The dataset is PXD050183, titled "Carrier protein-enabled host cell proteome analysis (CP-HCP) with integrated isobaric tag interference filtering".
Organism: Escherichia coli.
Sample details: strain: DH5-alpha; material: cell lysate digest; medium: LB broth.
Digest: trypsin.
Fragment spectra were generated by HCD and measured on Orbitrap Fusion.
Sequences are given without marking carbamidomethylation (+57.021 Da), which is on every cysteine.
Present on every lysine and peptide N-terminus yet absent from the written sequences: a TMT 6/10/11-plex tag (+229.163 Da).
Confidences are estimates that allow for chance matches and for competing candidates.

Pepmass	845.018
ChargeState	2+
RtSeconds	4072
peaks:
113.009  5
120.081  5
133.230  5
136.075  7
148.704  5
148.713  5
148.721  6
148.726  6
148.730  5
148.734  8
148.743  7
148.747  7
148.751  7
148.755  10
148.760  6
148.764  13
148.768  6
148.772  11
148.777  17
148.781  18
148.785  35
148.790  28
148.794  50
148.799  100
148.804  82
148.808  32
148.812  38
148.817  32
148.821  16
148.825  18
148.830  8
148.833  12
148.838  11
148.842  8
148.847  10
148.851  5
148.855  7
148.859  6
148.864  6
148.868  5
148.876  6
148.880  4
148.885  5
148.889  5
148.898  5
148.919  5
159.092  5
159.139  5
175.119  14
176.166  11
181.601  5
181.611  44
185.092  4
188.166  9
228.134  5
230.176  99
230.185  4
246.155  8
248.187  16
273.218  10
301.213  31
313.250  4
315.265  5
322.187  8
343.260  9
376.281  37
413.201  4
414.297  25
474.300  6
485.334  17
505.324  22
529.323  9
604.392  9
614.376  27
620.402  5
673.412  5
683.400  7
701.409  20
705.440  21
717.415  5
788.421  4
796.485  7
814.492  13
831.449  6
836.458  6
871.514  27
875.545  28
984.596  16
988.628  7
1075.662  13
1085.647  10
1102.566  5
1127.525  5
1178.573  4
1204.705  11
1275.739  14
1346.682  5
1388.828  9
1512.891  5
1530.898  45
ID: ALAESIGITVEK, secure, 99%
Modified residues: only the fixed ones; Formula: C70[13C]8H135N15[15N]2O23; Calculated mass: 1688.0126 Da; Backbone bonds with an ion: 11 of 11; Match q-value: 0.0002; Protein's organism: Escherichia coli
Fragment annotation: 273.218 is a1; 301.213 is b1; 376.281 is y1; 414.297 is b2; 485.334 is b3; 505.324 is y2; 529.323 is y8-H2O(2+); 604.392 is y3; 614.376 is b4; 673.412 is a5; 683.400 is b5-H2O; 701.409 is b5; 705.440 is y4; 796.485 is b6-H2O; 814.492 is b6; 871.514 is b7; 875.545 is y6; 984.596 is b8; 988.628 is y7; 1075.662 is y8; 1085.647 is b9; 1204.705 is y9; 1275.739 is y10; 1388.828 is y11